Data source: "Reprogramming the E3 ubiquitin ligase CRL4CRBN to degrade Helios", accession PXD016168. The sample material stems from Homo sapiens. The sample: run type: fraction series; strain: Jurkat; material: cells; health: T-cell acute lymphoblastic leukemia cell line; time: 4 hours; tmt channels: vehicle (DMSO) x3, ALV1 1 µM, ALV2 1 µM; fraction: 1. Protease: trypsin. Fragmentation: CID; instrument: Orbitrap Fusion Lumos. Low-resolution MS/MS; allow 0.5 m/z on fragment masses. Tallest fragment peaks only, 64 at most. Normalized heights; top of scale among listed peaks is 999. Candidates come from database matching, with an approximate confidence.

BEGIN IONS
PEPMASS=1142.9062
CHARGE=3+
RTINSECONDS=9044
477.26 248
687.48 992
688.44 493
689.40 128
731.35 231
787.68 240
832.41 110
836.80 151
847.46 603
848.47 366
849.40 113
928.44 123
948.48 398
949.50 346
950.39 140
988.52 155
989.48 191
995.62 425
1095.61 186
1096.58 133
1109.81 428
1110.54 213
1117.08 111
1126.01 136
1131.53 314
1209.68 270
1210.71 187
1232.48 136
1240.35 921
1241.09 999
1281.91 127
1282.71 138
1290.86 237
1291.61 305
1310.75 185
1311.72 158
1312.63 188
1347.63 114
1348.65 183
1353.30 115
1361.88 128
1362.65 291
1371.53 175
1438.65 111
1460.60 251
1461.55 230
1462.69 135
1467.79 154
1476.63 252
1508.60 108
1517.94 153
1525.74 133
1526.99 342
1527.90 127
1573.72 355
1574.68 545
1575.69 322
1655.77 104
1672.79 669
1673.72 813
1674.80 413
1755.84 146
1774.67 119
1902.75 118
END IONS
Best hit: [TMT6plex]-EADGTEGVDEDIIVTQSQTNFTC[Carbamidomethyl]PITK[TMT6plex] (prob. 99%)
Molecular formula: C140[13C]8H238N34[15N]2O54S | Error: +1.6 ppm | Cleavages seen: 17 of 26 | Measured neutral mass: 3425.697 Da | Residues the ladder does not order: E1-T5, G7-V8, D9-E10, T15-Q16, P24-I25, T26-K27
Annotated peaks: 477.26 (y2), 687.48 (y4), 688.44 (y4 isotope), 787.68 (b13++), 832.41 (b6), 836.80 (b14++), 847.46 (y5), 848.47 (y5 isotope), 948.48 (y6), 988.52 (b8), 1095.61 (y7), 1096.58 (y7 isotope), 1109.81 (b19++), 1209.68 (y8), 1210.71 (y8 isotope), 1232.48 (b10), 1240.35 (b21++), 1290.86 (b22++), 1310.75 (y9), 1311.72 (y9 isotope), 1347.63 (b11), 1362.65 (y22++), 1438.65 (y10), 1460.60 (b12), 1461.55 (b12 isotope), 1525.74 (y11), 1573.72 (b13), 1672.79 (b14), 1673.72 (b14 isotope), 1755.84 (b15-H2O)